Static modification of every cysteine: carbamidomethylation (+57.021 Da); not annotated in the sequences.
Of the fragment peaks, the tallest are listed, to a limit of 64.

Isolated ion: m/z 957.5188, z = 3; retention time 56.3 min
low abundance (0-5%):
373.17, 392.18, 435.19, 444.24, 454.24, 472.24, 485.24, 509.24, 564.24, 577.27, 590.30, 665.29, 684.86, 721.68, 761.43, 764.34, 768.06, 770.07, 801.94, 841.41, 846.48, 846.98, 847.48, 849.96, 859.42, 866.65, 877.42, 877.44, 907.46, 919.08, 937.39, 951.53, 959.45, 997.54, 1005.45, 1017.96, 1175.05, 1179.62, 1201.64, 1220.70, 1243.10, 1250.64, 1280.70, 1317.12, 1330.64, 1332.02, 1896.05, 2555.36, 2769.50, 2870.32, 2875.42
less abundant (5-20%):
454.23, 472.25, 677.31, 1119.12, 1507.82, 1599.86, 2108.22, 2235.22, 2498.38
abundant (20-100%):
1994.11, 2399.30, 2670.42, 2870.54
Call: TVN(+0.98)GVYEIPVVVHVIAPTGASLGTAYNK [0.85]
PTMs: deamidation on N3
Monoisotopic mass: 2869.5226 Da
Precursor error: +4.2 ppm
Intensity explained: 75%
Bond coverage: 12 of 27
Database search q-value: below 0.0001
Interpreted peaks: 373.17 is b4, 435.19 is int(N(+0.98)GVY), 454.23 is b5-H2O, 472.24 is b5, 590.30 is y12++, 764.34 is b7, 801.94 is b15-H2O++, 846.48 is b16++, 846.98 is b16++ M+1, 847.48 is b16++ M+2, 849.96 is y17++, 859.42 is b8-H2O, 877.44 is b8, 907.46 is y9-NH3, 951.53 is prec-H2O+++, 997.54 is y20++, 1179.62 is y12, 1250.64 is y13, 1507.82 is b14, 1599.86 is y16, 1994.11 is y20, 2399.30 is y23, 2498.38 is y24, 2555.36 is y25, 2670.42 is y26, 2769.50 is y27, 2870.54 is prec

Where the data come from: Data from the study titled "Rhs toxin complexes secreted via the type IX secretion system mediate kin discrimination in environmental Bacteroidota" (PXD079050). Sample from Chryseobacterium nematophagum. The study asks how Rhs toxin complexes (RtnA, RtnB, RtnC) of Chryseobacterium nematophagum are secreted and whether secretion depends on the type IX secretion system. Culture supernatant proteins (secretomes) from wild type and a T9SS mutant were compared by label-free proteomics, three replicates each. Sample conditions: material: culture supernatant (secreted proteins); genotype: wild type; time: overnight culture; extract: TCA precipitation. enzyme=trypsin. The data come from timsTOF HT.